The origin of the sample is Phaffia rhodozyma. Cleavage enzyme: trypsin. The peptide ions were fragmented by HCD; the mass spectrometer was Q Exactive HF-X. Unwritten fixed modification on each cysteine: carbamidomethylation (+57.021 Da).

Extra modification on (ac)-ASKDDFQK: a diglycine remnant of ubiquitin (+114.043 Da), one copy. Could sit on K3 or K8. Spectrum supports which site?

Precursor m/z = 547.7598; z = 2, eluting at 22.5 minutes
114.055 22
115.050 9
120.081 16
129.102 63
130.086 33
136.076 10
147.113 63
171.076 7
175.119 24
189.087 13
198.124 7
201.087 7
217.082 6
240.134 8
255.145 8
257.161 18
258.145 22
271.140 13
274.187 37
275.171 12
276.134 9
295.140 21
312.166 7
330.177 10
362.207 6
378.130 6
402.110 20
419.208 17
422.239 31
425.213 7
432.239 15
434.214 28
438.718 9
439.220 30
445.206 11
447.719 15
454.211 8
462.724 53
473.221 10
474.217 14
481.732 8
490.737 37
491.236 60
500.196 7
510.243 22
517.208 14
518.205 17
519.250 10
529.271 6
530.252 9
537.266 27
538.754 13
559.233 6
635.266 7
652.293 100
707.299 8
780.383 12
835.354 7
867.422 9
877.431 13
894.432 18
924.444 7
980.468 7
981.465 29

When tested against y1 at 147.113, y3 at 422.239 and y5 at 652.293, the placement at K3 holds and the placement at K8 does not. It is on K3, making the peptide (ac)-ASK(gg)DDFQK.

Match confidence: very high
Labelled peaks:
114.055  b1
120.081  Imm-F
129.102  y1-H2O
130.086  y1-NH3
147.113  y1
201.087  b2
257.161  y2-H2O
258.145  y2-NH3
275.171  y2
276.134  internal FQ
312.166  internal SK(gg)-H2O
330.177  internal SK(gg)
378.130  internal DDF
422.239  y3
425.213  b3-H2O
438.718  y6-H2O++
445.206  internal SK(gg)D
447.719  y6++
491.236  y7++
537.266  y4
538.754  p-H2O++
635.266  y5-NH3
652.293  y5
894.432  y6
981.465  y7